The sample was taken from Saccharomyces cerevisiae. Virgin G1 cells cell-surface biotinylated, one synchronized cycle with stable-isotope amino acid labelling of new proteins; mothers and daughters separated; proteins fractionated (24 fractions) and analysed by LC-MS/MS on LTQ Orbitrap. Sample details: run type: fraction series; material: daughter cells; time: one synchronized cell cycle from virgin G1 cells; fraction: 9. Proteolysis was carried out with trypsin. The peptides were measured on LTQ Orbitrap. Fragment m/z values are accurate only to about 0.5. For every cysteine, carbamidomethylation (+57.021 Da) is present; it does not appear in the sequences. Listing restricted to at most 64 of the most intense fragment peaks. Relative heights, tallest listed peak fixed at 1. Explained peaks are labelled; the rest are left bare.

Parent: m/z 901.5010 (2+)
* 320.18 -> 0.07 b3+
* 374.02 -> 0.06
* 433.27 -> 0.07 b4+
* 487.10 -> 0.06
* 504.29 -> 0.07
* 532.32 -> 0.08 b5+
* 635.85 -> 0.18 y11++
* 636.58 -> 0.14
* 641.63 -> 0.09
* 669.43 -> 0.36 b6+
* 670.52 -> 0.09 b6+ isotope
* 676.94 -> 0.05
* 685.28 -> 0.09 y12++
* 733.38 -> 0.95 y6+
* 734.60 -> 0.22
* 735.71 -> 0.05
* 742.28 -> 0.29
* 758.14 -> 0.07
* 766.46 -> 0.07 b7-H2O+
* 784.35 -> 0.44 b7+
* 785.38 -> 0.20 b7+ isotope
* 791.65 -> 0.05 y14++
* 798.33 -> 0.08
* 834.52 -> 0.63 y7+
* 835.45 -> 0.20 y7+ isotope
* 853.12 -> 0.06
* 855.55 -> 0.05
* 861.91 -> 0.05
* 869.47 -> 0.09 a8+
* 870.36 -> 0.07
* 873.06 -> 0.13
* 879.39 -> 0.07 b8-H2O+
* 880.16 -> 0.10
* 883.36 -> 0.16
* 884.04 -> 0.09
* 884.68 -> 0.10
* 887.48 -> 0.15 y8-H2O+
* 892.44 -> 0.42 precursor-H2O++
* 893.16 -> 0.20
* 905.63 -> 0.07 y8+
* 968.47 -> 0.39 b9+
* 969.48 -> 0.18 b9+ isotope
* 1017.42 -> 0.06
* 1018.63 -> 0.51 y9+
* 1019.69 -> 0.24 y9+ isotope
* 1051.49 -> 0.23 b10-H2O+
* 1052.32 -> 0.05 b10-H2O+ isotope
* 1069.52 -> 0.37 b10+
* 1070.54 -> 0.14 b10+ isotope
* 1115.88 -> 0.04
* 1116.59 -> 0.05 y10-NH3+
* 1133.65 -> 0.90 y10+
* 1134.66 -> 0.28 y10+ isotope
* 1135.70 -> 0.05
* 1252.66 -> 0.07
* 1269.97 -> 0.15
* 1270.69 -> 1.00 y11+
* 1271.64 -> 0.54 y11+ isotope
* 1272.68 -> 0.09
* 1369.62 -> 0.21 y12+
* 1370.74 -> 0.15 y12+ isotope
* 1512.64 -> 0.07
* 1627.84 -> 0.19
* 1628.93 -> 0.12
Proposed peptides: {"YGVIVHDIATPNLIDR[Label:13C(6)]": "99%"}
PTMs: a heavy SILAC label on R16; Elemental formula: C75[13C]6H130N22O24; Calculated monoisotopic mass: 1800.9830 Da; Precursor error: +2.5 ppm; Explained intensity: 76%; Protein match: Mannose-1-phosphate guanyltransferase (PSA1, P41940); Location: 144-159; Taxon: Saccharomyces cerevisiae; Neutral mass: 1800.987 Da; Order taken from the database: Y1-G2, P11-R16